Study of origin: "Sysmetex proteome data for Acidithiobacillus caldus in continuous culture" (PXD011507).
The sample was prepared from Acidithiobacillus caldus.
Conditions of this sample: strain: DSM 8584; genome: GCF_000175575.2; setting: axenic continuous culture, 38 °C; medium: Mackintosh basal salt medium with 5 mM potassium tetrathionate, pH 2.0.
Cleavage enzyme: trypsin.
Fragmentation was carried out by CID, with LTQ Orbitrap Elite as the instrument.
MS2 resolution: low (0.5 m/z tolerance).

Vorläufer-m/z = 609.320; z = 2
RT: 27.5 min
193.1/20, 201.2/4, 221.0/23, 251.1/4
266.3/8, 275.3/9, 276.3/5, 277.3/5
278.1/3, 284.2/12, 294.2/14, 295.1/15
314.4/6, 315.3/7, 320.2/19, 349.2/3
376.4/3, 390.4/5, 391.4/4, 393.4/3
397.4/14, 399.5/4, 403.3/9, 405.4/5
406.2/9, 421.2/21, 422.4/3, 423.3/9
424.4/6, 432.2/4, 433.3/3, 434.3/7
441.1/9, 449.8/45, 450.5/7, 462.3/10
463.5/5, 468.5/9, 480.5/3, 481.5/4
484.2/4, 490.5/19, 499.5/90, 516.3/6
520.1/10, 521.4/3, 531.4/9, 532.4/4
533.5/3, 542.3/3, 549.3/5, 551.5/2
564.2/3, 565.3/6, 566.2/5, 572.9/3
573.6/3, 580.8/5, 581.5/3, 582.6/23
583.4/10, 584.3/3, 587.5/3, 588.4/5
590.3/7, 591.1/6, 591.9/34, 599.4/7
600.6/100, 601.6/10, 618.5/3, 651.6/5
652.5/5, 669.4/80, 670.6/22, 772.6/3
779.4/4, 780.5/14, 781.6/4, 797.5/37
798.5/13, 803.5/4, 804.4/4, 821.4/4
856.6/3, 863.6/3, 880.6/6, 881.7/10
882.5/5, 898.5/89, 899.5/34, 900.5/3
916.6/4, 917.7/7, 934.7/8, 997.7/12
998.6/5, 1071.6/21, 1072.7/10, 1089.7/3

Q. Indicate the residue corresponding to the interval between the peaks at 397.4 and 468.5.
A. A residue mass of 71.0, that of alanine (A), matches the observed gap of 71.1.

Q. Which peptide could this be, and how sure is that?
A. GYVTQSNALHK
ID confidence: high, 99%

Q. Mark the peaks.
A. [(193.1, "a2"), (221.0, "b2"), (284.2, "y2"), (320.2, "b3"), (397.4, "y3"), (403.3, "b4-H2O"), (421.2, "b4"), (422.4, "b4 isotope"), (449.8, "y8++"), (468.5, "y4"), (490.5, "y9-H2O++"), (499.5, "y9++"), (549.3, "b5"), (600.6, "p-H2O++"), (669.4, "y6"), (670.6, "y6 isotope"), (780.5, "y7-NH3"), (781.6, "y7-NH3 isotope"), (797.5, "y7"), (798.5, "y7 isotope"), (804.4, "b8-NH3"), (821.4, "b8"), (880.6, "y8-H2O"), (898.5, "y8"), (899.5, "y8 isotope"), (997.7, "y9"), (998.6, "y9 isotope"), (1071.6, "b10"), (1072.7, "b10 isotope")]